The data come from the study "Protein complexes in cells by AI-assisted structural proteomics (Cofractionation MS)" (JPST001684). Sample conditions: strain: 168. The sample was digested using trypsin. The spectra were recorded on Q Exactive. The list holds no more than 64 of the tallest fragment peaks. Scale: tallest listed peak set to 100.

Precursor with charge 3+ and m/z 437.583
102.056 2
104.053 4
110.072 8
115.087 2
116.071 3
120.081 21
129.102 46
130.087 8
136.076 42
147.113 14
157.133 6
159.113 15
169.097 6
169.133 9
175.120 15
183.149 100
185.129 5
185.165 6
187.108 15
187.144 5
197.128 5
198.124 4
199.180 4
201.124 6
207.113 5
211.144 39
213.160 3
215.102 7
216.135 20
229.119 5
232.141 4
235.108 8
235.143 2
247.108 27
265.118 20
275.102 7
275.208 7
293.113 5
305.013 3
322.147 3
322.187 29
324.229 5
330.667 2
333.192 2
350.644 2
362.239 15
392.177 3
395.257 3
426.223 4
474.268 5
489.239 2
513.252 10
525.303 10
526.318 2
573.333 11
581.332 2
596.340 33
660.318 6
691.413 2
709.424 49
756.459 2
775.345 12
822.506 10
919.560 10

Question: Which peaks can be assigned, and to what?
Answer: 147.113 (y1) | 275.208 (y2) | 362.239 (y3) | 525.303 (y4) | 596.340 (y5) | 709.424 (y6) | 822.506 (y7) | 919.560 (y8) | 293.113 (b2) | 392.177 (b3) | 489.239 (b4) | 129.102 (y1-H2O) | 130.087 (y1-NH3) | 691.413 (y6-H2O) | 275.102 (b2-H2O) | 102.056 (a1) | 265.118 (a2) | 324.229 (int. PIL) | 136.076 (imm. Y)

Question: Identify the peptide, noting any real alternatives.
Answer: EYVPILAYSKK
Match confidence: 0.99

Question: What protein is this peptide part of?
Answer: Phosphopentomutase (drm, P46353), residues 344 to 354.

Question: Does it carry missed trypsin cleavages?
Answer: 1, located after K10.

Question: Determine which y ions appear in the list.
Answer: y1, y2, y3, y4, y5, y6, y7 and y8.